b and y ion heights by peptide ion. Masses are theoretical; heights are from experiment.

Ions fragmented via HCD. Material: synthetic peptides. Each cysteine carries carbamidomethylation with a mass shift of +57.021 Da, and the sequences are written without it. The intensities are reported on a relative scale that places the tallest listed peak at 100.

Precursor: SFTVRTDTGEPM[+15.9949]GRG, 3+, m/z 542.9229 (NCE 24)
(1094.511 13) (b(10)); (965.469 6) (b(9))
(908.447 2) (b(8)); (820.362 1) (y(8))
(807.400 2) (b(7)); (770.365 2) (y(14)++)
(719.314 3) (y(7)); (696.830 100) (y(13)++)
(662.293 2) (y(6)); (646.307 13) (y(12)++)
(596.772 4) (y(11)++); (591.325 1) (b(5))
(547.759 7) (b(10)++); (533.250 53) (y(5))
(483.238 2) (b(9)++); (454.727 1) (b(8)++)
(436.197 3) (y(4)); (336.155 3) (b(3))
(289.162 1) (y(3)); (267.129 52) (y(5)++)
(235.108 17) (b(2))

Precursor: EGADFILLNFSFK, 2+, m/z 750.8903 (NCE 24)
(1314.709 2) (y(11)); (1243.672 14) (y(10))
(1128.645 17) (y(9)); (1120.567 1) (b(10))
(981.577 50) (y(8)); (868.493 100) (y(7))
(859.456 4) (b(8)); (755.409 53) (y(6))
(746.372 9) (b(7)); (642.325 36) (y(5))
(633.288 16) (b(6)); (528.282 11) (y(4))
(520.204 18) (b(5)); (381.213 11) (y(3))
(373.135 11) (b(4)); (294.181 6) (y(2))
(258.108 5) (b(3)); (187.071 7) (b(2))
(147.113 4) (y(1))

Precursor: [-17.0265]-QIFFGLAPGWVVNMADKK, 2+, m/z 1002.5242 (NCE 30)
(1485.788 6) (y(14)); (1428.767 3) (y(13))
(1315.683 24) (y(12)); (1244.646 89) (y(11))
(1147.593 5) (y(10)); (1090.571 3) (y(9))
(904.492 8) (y(8)); (890.466 2) (y(16)++)
(816.932 4) (y(15)++); (805.424 8) (y(7))
(760.403 8) (b(7)); (743.398 5) (y(14)++)
(714.887 2) (y(13)++); (706.355 9) (y(6))
(689.366 28) (b(6)); (658.345 13) (y(12)++)
(622.826 18) (y(11)++); (592.312 3) (y(5))
(576.282 100) (b(5)); (519.260 26) (b(4))
(461.272 3) (y(4)); (390.235 3) (y(3))
(372.192 17) (b(3)); (275.208 6) (y(2))
(147.113 2) (y(1))

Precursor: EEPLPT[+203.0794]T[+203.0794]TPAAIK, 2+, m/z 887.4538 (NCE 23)
(1418.762 4) (y(10)); (1305.678 100) (y(9))
(758.411 90) (y(11)++); (653.343 51) (y(9)++)
(600.372 8) (y(6)); (499.324 14) (y(5))
(469.229 88) (b(4)); (356.145 39) (b(3))
(331.234 5) (y(3)); (259.092 38) (b(2))
(147.113 4) (y(1))

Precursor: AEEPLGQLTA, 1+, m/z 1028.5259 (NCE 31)
(838.430 38) (b(8)); (828.446 11) (y(8))
(725.346 59) (b(7)); (699.404 100) (y(7))
(597.288 23) (b(6)); (540.266 15) (b(5))
(427.182 21) (b(4)); (330.130 21) (b(3))
(304.187 11) (y(3)); (201.087 27) (b(2))

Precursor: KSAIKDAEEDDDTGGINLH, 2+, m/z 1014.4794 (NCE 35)
(1500.609 2) (y(14)); (1385.582 3) (y(13))
(1317.580 4) (b(12)); (1314.544 3) (y(12))
(1202.554 4) (b(11)); (1185.502 5) (y(11))
(1087.527 3) (b(10)); (1056.459 5) (y(10))
(972.500 4) (b(9)); (950.432 3) (y(18)++)
(941.432 6) (y(9)); (936.945 2) (b(18)++)
(906.916 1) (y(17)++); (880.403 5) (b(17)++)
(871.397 3) (y(16)++); (843.457 6) (b(8))
(826.405 6) (y(8)); (823.381 3) (b(16)++)
(814.855 4) (y(15)++); (766.839 8) (b(15)++)
(738.328 1) (b(14)++); (714.414 6) (b(7))
(711.378 13) (y(7)); (709.818 2) (b(13)++)
(659.294 2) (b(12)++); (643.377 8) (b(6))
(610.331 8) (y(6)); (553.309 7) (y(5))
(528.350 13) (b(5)); (496.288 4) (y(4))
(400.255 21) (b(4)); (383.204 26) (y(3))
(287.171 8) (b(3)); (269.161 28) (y(2))
(216.134 4) (b(2)); (156.077 100) (y(1))

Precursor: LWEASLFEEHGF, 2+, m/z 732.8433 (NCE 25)
(1351.595 3) (y(11)); (1165.516 90) (y(10))
(1036.473 51) (y(9)); (965.436 41) (y(8))
(878.404 19) (y(7)); (847.435 2) (b(7))
(765.320 34) (y(6)); (700.366 6) (b(6))
(676.301 16) (y(11)++); (621.793 1) (b(10)++)
(618.252 15) (y(5)); (587.282 6) (b(5))
(500.250 15) (b(4)); (489.209 7) (y(4))
(429.213 31) (b(3)); (360.167 12) (y(3))
(300.171 100) (b(2)); (166.086 1) (y(1))

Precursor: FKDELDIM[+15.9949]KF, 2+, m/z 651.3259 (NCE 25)
(1136.566 6) (b(9)); (1026.481 100) (y(8))
(1008.471 40) (b(8)); (911.454 17) (y(7))
(861.435 20) (b(7)); (782.412 16) (y(6))
(748.351 26) (b(6)); (669.328 23) (y(5))
(633.324 34) (b(5)); (577.792 43) (y(9)++)
(568.786 18) (b(9)++); (554.301 24) (y(4))
(520.240 8) (b(4)); (441.217 20) (y(3))
(391.198 13) (b(3)); (294.181 27) (y(2))
(276.171 40) (b(2)); (166.086 14) (y(1))

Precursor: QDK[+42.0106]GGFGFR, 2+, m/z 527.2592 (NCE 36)
(925.453 12) (y(8)); (879.400 1) (b(8))
(810.426 28) (y(7)); (640.320 100) (y(6))
(583.299 29) (y(5)); (526.277 12) (y(4))
(414.198 3) (b(3)); (405.716 4) (y(7)++)
(379.209 20) (y(3)); (322.187 5) (y(2))
(244.093 3) (b(2)); (175.119 15) (y(1))

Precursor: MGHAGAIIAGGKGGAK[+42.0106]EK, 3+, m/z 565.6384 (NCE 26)
(944.516 15) (y(10)); (936.472 6) (b(11))
(879.451 2) (b(10)); (873.479 21) (y(9))
(822.429 6) (b(9)); (816.457 4) (y(8))
(782.434 23) (y(17)++); (774.901 10) (b(17)++)
(753.923 10) (y(16)++); (751.392 12) (b(8))
(710.380 4) (b(16)++); (685.394 100) (y(15)++)
(649.875 83) (y(14)++); (638.308 23) (b(7))
(631.341 31) (y(6)); (621.364 6) (y(13)++)
(585.846 8) (y(12)++); (561.298 2) (b(13)++)
(529.304 10) (y(11)++); (525.224 6) (b(6))
(472.762 17) (y(10)++); (454.187 4) (b(5))
(437.243 12) (y(9)++); (408.732 4) (y(8)++)
(397.165 21) (b(4)); (380.222 6) (y(7)++)
(376.200 2) (b(8)++); (326.128 35) (b(3))
(147.113 6) (y(1))

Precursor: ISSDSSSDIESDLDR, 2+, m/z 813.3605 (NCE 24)
(1512.630 6) (y(14)); (1425.598 22) (y(13))
(1338.566 19) (y(12)); (1223.539 43) (y(11))
(1136.507 60) (y(10)); (1108.464 5) (b(11))
(1049.475 77) (y(9)); (1021.432 15) (b(10))
(962.443 42) (y(8)); (892.389 18) (b(9))
(847.416 50) (y(7)); (779.305 38) (b(8))
(756.818 41) (y(14)++); (734.332 100) (y(6))
(713.302 46) (y(13)++); (664.278 6) (b(7))
(612.273 6) (y(11)++); (605.289 63) (y(5))
(577.246 17) (b(6)); (518.257 12) (y(4))
(490.214 17) (b(5)); (403.230 15) (y(3))
(403.182 28) (b(4)); (290.146 15) (y(2))
(201.123 29) (b(2)); (175.119 18) (y(1))

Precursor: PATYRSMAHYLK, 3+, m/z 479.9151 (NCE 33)
(1015.478 10) (b(9)); (878.419 38) (b(8))
(849.429 4) (y(7)); (807.382 3) (b(7))
(676.341 6) (b(6)); (670.843 100) (y(11)++)
(646.316 3) (b(11)++); (635.324 58) (y(10)++)
(631.356 3) (y(5)); (589.774 15) (b(10)++)
(584.800 8) (y(9)++); (560.319 4) (y(4))
(508.243 77) (b(9)++); (439.713 8) (b(8)++)
(423.260 19) (y(3)); (404.195 3) (b(7)++)
(338.674 2) (b(6)++); (295.158 3) (b(5)++)
(280.663 1) (y(4)++); (270.145 4) (b(3))
(260.197 33) (y(2)); (169.097 22) (b(2))
(147.113 53) (y(1))